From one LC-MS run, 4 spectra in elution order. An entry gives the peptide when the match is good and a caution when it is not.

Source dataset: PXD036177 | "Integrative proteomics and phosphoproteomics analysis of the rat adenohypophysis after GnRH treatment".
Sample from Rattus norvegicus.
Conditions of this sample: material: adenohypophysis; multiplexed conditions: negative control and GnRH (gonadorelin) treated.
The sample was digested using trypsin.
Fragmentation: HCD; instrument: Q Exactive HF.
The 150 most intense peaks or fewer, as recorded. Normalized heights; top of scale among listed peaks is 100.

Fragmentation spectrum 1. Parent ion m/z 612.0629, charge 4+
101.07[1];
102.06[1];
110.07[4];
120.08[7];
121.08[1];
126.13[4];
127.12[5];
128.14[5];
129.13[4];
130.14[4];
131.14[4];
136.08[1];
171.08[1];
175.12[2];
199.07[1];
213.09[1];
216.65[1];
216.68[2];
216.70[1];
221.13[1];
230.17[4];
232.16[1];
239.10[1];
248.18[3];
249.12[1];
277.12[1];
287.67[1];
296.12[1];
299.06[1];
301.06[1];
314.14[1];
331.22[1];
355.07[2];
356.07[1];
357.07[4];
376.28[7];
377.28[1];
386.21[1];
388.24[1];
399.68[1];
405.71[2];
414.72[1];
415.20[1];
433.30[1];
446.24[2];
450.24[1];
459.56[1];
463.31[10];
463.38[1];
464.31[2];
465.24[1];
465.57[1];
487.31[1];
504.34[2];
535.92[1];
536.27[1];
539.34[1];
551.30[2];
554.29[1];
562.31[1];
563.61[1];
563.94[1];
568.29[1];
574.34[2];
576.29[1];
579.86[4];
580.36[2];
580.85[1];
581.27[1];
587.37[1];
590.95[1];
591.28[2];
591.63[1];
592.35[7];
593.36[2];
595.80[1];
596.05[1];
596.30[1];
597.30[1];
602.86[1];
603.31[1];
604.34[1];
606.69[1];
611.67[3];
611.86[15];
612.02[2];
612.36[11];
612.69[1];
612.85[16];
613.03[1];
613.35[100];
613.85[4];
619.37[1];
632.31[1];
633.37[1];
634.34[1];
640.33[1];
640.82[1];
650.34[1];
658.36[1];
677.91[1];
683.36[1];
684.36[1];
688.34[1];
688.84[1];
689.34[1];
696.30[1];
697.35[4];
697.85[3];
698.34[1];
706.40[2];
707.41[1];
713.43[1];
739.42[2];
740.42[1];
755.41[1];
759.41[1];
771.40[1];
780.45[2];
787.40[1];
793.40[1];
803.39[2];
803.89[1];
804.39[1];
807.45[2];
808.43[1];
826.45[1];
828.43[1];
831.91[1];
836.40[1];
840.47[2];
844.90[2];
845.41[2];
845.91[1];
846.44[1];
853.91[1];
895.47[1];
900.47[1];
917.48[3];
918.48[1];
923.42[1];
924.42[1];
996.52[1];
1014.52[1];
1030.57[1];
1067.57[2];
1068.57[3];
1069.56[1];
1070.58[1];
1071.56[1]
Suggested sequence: (tmt)-QFEH(ox)LNHQNPDTFESK(tmt) (prob. 0.45) or (tmt)-QFEHLNH(ox)QNPDTFESK(tmt) (prob. 0.15) or other (prob. 0.40)
Peak annotations, assuming the first: 101.07 = immonium Q | 102.06 = immonium E | 110.07 = immonium H | 120.08 = immonium F | 121.08 = immonium F M+1 | 126.13 = reporter | 127.12 = reporter | 128.14 = reporter | 129.13 = reporter | 130.14 = reporter | 131.14 = reporter | 230.17 = whole tag | 232.16 = y2^2+ | 287.67 = y3-H2O^2+ | 296.12 = internal-PDT-H2O | 314.14 = internal-PDT | 376.28 = y1 | 377.28 = y1 M+1 | 463.31 = y2 | 464.31 = y2 M+1 | 465.24 = b9^3+ | 465.57 = b9^3+ M+1 | 535.92 = b11^3+ | 574.34 = y3-H2O | 576.29 = b7^2+ | 592.35 = y3 | 593.36 = y3 M+1 | 634.34 = b3 | 640.33 = b8^2+ | 688.34 = b9-H2O^2+ | 688.84 = b9-NH3^2+ | 689.34 = b9-NH3^2+ M+1 | 697.35 = b9^2+ | 697.85 = b9^2+ M+1 | 739.42 = y4 | 740.42 = y4 M+1 | 787.40 = b4 | 803.39 = b11^2+ | 803.89 = b11^2+ M+1 | 804.39 = b11^2+ M+2 | 840.47 = y5 | 844.90 = b12-H2O^2+ | 845.41 = b12-H2O^2+ M+1 | 845.91 = b12-H2O^2+ M+2 | 853.91 = b12^2+ | 900.47 = b5 | 996.52 = b6-H2O | 1014.52 = b6

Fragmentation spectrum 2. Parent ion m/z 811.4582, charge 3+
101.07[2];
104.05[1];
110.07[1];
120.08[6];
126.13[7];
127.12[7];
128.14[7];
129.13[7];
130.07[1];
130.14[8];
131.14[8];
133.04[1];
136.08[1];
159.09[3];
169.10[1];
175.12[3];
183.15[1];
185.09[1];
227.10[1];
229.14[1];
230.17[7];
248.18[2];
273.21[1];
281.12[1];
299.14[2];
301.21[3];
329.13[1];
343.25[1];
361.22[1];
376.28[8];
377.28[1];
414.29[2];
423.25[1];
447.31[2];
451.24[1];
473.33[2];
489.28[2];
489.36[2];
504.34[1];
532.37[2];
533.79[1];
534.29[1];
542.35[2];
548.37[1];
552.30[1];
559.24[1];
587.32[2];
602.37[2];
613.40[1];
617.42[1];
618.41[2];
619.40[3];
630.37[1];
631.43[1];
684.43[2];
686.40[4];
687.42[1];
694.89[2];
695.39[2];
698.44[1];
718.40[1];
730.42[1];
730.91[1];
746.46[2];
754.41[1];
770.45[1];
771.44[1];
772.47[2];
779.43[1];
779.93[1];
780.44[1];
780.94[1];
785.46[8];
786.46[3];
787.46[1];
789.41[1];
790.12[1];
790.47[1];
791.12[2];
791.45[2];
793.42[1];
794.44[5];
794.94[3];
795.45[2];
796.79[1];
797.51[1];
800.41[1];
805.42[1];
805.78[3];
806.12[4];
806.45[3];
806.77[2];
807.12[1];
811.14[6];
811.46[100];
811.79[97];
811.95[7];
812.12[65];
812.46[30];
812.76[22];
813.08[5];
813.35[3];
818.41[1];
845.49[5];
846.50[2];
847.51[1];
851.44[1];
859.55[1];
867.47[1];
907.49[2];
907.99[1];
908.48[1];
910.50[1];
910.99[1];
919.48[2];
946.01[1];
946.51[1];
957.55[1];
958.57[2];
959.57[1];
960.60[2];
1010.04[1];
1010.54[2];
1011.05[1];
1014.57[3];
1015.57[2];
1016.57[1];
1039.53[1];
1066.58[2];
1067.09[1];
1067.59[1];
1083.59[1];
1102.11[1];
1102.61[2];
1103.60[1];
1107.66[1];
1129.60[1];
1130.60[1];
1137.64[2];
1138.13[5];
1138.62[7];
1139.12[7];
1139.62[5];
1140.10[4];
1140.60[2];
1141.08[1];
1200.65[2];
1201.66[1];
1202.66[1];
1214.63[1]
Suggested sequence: (tmt)-ALQAAIQQLAEAQPEATAK(tmt) + a sodium ion in place of a proton (+21.982 Da) (site open) (prob. 0.90)
Peak annotations: 101.07 = immonium Q | 126.13 = reporter | 127.12 = reporter | 128.14 = reporter | 129.13 = reporter | 130.14 = reporter | 131.14 = reporter | 230.17 = whole tag | 273.21 = a1 | 301.21 = b1 | 376.28 = y1 | 377.28 = y1 M+1 | 414.29 = b2 | 423.25 = y6^2+ | 447.31 = y2 | 542.35 = b3 | 548.37 = y3 | 602.37 = y4-NH3 | 613.40 = b4 | 619.40 = y4 | 684.43 = b5 | 730.42 = y5-H2O | 754.41 = y12^2+ | 797.51 = b6 | 805.78 = p-NH3^3+ | 806.12 = p-NH3^3+ M+1 | 806.45 = p-NH3^3+ M+2 | 811.46 = p^3+ | 811.79 = p^3+ M+1 | 812.12 = p^3+ M+2 | 812.46 = p^3+ M+3 | 845.49 = y6 | 846.50 = y6 M+1 | 847.51 = y6 M+2 | 910.50 = y15^2+ | 910.99 = y15^2+ M+1 | 946.01 = y16^2+ | 946.51 = y16^2+ M+1 | 1010.04 = y17^2+ | 1010.54 = y17^2+ M+1 | 1011.05 = y17^2+ M+2 | 1066.58 = y18^2+

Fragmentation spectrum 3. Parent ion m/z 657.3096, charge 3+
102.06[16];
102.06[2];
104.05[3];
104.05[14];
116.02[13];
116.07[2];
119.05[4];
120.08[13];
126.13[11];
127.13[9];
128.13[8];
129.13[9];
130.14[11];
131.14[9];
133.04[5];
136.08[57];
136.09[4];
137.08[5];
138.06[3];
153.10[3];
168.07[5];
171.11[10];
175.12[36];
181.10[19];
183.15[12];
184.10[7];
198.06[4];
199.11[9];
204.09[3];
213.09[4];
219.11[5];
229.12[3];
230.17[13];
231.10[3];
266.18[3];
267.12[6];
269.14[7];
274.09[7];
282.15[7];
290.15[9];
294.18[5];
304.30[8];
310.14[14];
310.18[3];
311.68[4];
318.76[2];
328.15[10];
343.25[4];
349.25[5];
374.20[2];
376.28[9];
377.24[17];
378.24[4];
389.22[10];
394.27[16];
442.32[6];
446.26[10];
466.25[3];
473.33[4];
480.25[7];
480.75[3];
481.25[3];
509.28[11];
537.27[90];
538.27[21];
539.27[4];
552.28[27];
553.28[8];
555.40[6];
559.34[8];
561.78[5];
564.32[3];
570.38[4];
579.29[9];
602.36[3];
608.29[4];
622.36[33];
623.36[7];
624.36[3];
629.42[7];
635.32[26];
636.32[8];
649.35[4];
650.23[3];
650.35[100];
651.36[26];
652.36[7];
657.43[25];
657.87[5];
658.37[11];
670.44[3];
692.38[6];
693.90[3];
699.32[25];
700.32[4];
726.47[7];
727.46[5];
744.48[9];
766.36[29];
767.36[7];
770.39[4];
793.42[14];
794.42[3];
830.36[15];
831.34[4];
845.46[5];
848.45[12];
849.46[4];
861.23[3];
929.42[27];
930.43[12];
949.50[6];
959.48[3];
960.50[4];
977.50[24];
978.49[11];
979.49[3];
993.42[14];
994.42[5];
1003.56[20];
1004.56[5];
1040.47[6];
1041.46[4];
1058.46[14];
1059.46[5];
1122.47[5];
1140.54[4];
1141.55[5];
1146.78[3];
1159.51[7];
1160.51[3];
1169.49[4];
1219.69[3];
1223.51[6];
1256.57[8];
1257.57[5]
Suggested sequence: (tmt)-FC(cam)IPTEYMM(ox)YVDR (prob. 0.98)
Peak annotations: 102.06 = immonium E | 104.05 = immonium M | 120.08 = immonium F | 126.13 = reporter | 127.13 = reporter | 128.13 = reporter | 129.13 = reporter | 130.14 = reporter | 131.14 = reporter | 133.04 = immonium C(cam) | 136.08 = immonium Y | 137.08 = immonium Y M+1 | 171.11 = internal-PT-CO | 175.12 = y1 | 181.10 = internal-PT-H2O | 199.11 = internal-PT | 213.09 = internal-TE-H2O | 230.17 = whole tag | 231.10 = internal-TE | 290.15 = y2 | 310.14 = internal-PTE-H2O | 328.15 = internal-PTE | 349.25 = a1 | 377.24 = b1 | 378.24 = b1 M+1 | 389.22 = y3 | 509.28 = a2 | 537.27 = b2 | 538.27 = b2 M+1 | 539.27 = b2 M+2 | 552.28 = y4 | 553.28 = y4 M+1 | 622.36 = a3 | 623.36 = a3 M+1 | 624.36 = a3 M+2 | 635.32 = y5-CH4SO | 636.32 = y5-CH4SO M+1 | 650.35 = b3 | 651.36 = b3 M+1 | 652.36 = b3 M+2 | 699.32 = y5 | 700.32 = y5 M+1 | 766.36 = y6-CH4SO | 767.36 = y6-CH4SO M+1 | 830.36 = y6 | 848.45 = b5 | 849.46 = b5 M+1 | 929.42 = y7-CH4SO | 930.43 = y7-CH4SO M+1 | 949.50 = a6 | 959.48 = b6-H2O | 960.50 = b6-H2O M+1 | 977.50 = b6 | 993.42 = y7 | 994.42 = y7 M+1 | 1058.46 = y8-CH4SO | 1059.46 = y8-CH4SO M+1 | 1159.51 = y9-CH4SO | 1160.51 = y9-CH4SO M+1 | 1223.51 = y9 | 1256.57 = y10-CH4SO | 1257.57 = y10-CH4SO M+1

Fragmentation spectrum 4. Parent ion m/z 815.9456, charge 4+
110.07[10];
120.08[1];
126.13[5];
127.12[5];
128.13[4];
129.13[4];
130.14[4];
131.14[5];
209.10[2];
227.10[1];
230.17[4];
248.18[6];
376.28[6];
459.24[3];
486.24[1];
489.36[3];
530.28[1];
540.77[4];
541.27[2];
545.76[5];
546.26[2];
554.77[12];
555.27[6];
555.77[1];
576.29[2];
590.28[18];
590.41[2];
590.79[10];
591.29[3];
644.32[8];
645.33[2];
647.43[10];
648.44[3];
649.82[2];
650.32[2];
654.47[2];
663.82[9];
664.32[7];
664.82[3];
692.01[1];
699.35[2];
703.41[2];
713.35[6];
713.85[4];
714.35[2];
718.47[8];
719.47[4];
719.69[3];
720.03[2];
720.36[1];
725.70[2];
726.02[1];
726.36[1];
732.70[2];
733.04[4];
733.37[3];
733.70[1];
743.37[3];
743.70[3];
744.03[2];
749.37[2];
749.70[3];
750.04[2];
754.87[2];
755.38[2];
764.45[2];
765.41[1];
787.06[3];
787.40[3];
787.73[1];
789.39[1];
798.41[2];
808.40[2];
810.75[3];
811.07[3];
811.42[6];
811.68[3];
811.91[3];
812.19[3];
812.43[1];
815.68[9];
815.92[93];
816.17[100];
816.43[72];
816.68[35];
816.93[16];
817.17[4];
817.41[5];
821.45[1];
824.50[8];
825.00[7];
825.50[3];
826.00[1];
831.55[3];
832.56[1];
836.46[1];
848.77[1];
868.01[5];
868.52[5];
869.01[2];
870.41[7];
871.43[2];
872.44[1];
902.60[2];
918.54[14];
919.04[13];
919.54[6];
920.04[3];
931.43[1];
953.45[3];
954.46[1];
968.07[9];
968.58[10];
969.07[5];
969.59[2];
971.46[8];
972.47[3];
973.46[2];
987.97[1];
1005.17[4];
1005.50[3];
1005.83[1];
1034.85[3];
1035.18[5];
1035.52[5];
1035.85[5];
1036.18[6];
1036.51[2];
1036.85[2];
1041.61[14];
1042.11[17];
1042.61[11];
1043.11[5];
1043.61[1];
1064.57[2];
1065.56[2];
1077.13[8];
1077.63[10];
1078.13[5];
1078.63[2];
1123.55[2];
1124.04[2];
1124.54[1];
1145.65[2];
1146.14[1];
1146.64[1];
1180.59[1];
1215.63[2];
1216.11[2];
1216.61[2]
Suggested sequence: (tmt)-NDANPETHAFVTSPEIVTALAIAGTLK(tmt) plus a sodium ion in place of a proton (+21.982 Da), site not determined (prob. 0.90)
Peak annotations: 110.07 = immonium H | 120.08 = immonium F | 126.13 = reporter | 127.12 = reporter | 128.13 = reporter | 129.13 = reporter | 130.14 = reporter | 131.14 = reporter | 209.10 = internal-HA | 227.10 = internal-PE | 230.17 = whole tag | 376.28 = y1 | 459.24 = b2 | 489.36 = y2 | 530.28 = b3 | 545.76 = b8-H2O^2+ | 546.26 = b8-H2O^2+ M+1 | 554.77 = b8^2+ | 555.27 = b8^2+ M+1 | 555.77 = b8^2+ M+2 | 590.28 = b9^2+ | 590.41 = y3 | 590.79 = b9^2+ M+1 | 591.29 = b9^2+ M+2 | 644.32 = b4 | 645.33 = b4 M+1 | 647.43 = y4 | 648.44 = y4 M+1 | 663.82 = b10^2+ | 664.32 = b10^2+ M+1 | 664.82 = b10^2+ M+2 | 713.35 = b11^2+ | 713.85 = b11^2+ M+1 | 714.35 = b11^2+ M+2 | 718.47 = y5 | 719.47 = y5 M+1 | 754.87 = b12-H2O^2+ | 811.68 = p-NH3^4+ | 824.50 = y14^2+ | 825.00 = y14^2+ M+1 | 825.50 = y14^2+ M+2 | 831.55 = y6 | 832.56 = y6 M+1 | 868.01 = y15^2+ | 868.52 = y15^2+ M+1 | 869.01 = y15^2+ M+2 | 870.41 = b6 | 902.60 = y7 | 918.54 = y16^2+ | 919.04 = y16^2+ M+1 | 919.54 = y16^2+ M+2 | 920.04 = y16^2+ M+3 | 931.43 = b15^2+ | 953.45 = b7-H2O | 954.46 = b7-H2O M+1 | 968.07 = y17^2+ | 968.58 = y17^2+ M+1 | 971.46 = b7 | 972.47 = b7 M+1 | 973.46 = b7 M+2 | 987.97 = b16^2+ | 1041.61 = y18^2+ | 1042.11 = y18^2+ M+1 | 1042.61 = y18^2+ M+2 | 1043.11 = y18^2+ M+3 | 1077.13 = y19^2+ | 1077.63 = y19^2+ M+1 | 1078.13 = y19^2+ M+2 | 1078.63 = y19^2+ M+3 | 1123.55 = b19^2+ | 1145.65 = y20^2+ | 1146.14 = y20^2+ M+1 | 1146.64 = y20^2+ M+2